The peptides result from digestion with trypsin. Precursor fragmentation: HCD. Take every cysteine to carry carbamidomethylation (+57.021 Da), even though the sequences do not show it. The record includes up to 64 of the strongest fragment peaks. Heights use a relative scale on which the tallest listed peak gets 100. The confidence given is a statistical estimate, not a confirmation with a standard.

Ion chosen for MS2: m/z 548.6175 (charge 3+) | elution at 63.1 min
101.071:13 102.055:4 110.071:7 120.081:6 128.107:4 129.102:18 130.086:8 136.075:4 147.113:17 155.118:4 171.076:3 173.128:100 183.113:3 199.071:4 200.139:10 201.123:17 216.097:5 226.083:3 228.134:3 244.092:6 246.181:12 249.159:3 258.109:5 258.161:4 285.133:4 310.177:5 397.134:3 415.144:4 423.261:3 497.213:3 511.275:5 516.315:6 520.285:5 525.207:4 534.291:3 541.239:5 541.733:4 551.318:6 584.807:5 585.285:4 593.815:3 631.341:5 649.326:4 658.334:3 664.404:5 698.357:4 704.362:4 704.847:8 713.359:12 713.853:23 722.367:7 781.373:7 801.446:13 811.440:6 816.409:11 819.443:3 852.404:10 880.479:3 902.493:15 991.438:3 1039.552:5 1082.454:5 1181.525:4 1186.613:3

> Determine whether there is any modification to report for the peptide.
No modification to report.

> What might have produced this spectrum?
TVQEFHTGIDNGVVK
Reliability: 0.99
Not ruled out: none

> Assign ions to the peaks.
  101.071 Q immonium
  102.055 E immonium
  110.071 H immonium
  120.081 F immonium
  129.102 y(1)-H2O
  130.086 y(1)-NH3
  147.113 y(1)
  173.128 y(3)^2
  183.113 b(2)-H2O
  200.139 internal VQ-CO
  201.123 b(2)
  228.134 internal VQ
  246.181 y(2)
  258.109 internal QE
  285.133 internal FH
  511.275 y(10)-H2O^2
  516.315 y(5)
  584.807 y(11)-H2O^2
  593.815 y(11)^2
  631.341 y(6)
  649.326 y(12)-H2O^2
  658.334 y(12)^2
  713.359 y(13)-H2O^2
  713.853 y(13)-NH3^2
  722.367 y(13)^2
  801.446 y(8)
  902.493 y(9)
  1039.552 y(10)
  1186.613 y(11)

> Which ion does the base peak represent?
At m/z 173.128: y(3)^2, corresponding to the last 3 residues (VVK), charge 2+.

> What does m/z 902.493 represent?
The annotation at m/z 902.493 is y(9), which stands for the last 9 residues (TGIDNGVVK), charge 1+.

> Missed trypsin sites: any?
No missed sites.

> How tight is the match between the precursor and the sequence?
The error is -0.5 ppm relative to the theoretical m/z of 548.6178.